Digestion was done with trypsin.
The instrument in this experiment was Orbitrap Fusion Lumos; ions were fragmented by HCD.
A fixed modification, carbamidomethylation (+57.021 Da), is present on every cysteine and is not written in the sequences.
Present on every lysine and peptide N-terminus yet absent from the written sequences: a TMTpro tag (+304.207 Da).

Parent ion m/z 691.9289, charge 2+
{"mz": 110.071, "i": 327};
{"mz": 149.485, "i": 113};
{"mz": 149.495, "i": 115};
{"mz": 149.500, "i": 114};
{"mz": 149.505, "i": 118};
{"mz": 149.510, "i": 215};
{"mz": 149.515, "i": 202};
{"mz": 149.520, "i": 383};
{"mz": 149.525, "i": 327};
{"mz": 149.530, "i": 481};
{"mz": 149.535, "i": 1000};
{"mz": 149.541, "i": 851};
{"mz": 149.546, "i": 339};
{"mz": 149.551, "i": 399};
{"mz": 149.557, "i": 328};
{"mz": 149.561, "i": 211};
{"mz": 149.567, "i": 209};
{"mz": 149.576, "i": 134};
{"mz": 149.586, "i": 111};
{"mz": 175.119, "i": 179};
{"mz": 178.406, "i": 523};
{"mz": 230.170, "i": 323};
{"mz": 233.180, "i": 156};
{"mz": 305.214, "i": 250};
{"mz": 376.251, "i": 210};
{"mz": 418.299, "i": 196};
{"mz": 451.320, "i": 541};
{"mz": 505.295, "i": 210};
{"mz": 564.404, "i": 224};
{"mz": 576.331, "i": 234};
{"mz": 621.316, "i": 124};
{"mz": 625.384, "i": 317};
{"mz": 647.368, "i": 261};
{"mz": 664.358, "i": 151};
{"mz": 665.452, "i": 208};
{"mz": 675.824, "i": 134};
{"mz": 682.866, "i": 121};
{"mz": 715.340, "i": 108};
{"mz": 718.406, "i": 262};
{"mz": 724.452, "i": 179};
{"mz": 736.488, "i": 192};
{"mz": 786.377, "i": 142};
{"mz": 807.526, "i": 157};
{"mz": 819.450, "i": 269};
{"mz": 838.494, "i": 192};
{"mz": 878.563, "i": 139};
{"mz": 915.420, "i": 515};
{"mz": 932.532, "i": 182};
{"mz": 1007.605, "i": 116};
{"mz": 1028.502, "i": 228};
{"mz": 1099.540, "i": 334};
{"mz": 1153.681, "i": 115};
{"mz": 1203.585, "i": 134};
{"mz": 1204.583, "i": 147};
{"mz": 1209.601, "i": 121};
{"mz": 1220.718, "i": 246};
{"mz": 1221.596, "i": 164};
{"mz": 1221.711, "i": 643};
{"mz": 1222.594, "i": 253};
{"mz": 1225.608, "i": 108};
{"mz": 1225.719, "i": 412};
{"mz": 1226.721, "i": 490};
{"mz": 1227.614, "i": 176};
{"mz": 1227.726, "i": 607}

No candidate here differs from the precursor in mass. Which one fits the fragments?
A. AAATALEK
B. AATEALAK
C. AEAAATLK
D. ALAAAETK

Option C, AEAAATLK. Matching the b and y ions to the spectrum gives 4 for A, 4 for B, 14 for C and 4 for D.

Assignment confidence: 99%
Annotated peaks: y1 451.32; b6 819.45; b5 718.41; b4 647.37; whole tag 305.21; b3 576.33; y2 564.40; b1 376.25; b2 505.30; y3 665.45; y4 736.49; b7 932.53; y5 807.53; y6 878.56; y7 1007.61
Probably mixed in: SYCAEIAHNVSSK, charge 3, m/z 692.03; its peaks: y3 625.38; b3 715.34; y4 724.45; b4 786.38; y5 838.49; b5 915.42; b6 1028.50; b7 1099.54